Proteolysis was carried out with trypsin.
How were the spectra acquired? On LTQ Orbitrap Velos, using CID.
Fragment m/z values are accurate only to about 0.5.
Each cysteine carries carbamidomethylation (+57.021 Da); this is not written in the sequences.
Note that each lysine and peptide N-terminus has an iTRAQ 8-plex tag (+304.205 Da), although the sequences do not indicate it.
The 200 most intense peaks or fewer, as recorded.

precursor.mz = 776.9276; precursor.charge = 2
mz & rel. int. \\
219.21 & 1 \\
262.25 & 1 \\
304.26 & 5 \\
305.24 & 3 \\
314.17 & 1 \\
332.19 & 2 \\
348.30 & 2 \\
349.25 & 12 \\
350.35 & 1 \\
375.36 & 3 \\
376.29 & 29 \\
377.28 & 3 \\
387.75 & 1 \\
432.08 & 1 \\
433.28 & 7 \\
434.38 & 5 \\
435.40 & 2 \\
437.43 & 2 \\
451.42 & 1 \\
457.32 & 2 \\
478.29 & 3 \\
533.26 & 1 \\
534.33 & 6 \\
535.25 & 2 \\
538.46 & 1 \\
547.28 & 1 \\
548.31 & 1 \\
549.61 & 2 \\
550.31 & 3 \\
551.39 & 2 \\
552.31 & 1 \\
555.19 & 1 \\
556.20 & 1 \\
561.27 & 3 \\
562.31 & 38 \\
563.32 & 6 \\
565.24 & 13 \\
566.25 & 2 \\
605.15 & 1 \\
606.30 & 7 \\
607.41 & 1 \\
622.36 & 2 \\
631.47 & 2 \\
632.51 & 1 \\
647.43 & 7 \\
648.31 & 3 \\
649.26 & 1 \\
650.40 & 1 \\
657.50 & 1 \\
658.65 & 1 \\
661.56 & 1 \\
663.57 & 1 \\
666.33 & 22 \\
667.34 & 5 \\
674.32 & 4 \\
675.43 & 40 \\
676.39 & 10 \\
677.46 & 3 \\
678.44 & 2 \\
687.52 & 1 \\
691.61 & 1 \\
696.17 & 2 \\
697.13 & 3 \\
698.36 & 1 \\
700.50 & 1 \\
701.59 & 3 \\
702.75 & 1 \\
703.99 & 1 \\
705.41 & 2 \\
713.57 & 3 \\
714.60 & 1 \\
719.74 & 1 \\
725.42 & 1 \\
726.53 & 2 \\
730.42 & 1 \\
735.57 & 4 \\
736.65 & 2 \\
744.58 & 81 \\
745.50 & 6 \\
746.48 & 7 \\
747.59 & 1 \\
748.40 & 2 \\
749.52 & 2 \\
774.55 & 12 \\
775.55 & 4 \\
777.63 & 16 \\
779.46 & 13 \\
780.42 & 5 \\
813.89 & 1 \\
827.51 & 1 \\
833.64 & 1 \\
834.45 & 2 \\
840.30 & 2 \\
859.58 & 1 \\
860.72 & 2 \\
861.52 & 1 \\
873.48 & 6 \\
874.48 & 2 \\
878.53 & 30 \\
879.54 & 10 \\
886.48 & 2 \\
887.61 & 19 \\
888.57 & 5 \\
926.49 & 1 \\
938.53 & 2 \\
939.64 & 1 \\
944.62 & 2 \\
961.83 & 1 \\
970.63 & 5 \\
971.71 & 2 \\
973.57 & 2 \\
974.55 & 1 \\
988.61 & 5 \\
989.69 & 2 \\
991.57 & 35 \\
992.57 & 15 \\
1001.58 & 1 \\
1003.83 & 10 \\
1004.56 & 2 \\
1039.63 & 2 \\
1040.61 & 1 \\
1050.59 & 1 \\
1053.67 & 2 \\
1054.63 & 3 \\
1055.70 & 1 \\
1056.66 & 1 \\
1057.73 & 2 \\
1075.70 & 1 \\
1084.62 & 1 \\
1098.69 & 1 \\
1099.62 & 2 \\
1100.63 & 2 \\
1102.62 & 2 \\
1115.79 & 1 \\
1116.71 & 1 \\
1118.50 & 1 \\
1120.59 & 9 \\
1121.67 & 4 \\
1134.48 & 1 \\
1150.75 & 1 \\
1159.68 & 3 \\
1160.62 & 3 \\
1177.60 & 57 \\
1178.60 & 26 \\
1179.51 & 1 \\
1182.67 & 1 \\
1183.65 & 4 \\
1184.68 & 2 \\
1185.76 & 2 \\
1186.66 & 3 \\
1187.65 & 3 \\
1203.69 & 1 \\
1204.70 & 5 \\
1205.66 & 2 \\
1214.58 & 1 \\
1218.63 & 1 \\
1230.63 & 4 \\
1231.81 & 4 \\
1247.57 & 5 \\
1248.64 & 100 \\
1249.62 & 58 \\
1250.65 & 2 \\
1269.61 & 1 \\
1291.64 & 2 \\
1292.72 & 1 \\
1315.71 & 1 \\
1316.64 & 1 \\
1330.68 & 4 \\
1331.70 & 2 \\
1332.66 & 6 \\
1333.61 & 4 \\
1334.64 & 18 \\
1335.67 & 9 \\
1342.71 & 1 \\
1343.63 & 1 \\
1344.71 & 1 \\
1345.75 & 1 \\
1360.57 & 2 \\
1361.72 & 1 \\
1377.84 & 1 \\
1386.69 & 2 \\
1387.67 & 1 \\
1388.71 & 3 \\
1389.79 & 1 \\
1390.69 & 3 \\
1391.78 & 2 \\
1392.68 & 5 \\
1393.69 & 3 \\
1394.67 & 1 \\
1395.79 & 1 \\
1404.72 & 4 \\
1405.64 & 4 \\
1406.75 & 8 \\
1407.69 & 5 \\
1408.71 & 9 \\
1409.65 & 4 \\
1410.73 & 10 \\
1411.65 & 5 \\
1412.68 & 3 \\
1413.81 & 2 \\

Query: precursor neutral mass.
M = (m/z − 1.00728) × 2 = 1551.841 Da.

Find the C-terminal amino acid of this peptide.
The residue is arginine (R).

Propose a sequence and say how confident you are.
AGELVLTSESSR (99%)

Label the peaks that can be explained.
349.25 [y3] | 478.29 [y4] | 565.24 [y5] | 666.33 [y6] | 779.46 [y7] | 878.53 [y8] | 991.57 [y9] | 1120.59 [y10] | 1177.60 [y11] | 376.29 [b1] | 433.28 [b2] | 562.31 [b3] | 675.43 [b4] | 774.55 [b5] | 887.61 [b6] | 988.61 [b7] | 1204.70 [b9] | 1159.68 [y11-H2O] | 1160.62 [y11-NH3] | 970.63 [b7-H2O] | 1186.66 [b9-H2O] | 348.30 [a1] | 534.33 [a3] | 647.43 [a4] | 746.48 [a5] | 350.35 [y3 M+1] | 377.28 [b1 M+1] | 563.32 [b3 M+1] | 566.25 [y5 M+1] | 667.34 [y6 M+1] | 676.39 [b4 M+1] | 775.55 [b5 M+1] | 780.42 [y7 M+1] | 879.54 [y8 M+1] | 888.57 [b6 M+1] | 971.71 [b7-H2O M+1] | 989.69 [b7 M+1] | 992.57 [y9 M+1] | 1121.67 [y10 M+1] | 1178.60 [y11 M+1] | 1187.65 [b9-H2O M+1] | 1205.66 [b9 M+1]

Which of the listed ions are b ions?
b1, b2, b3, b4, b5, b6, b7 and b9.

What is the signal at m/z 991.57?
The ion y9 gives the peak at m/z 991.57; it corresponds to the last 9 residues (LVLTSESSR), charge 1+.

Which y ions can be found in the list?
y3, y4, y5, y6, y7, y8, y9, y10 and y11.

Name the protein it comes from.
Large ribosomal subunit protein mL62 (Mrpl58, A0A8I6GEF9, Rattus norvegicus), residues 181 to 192.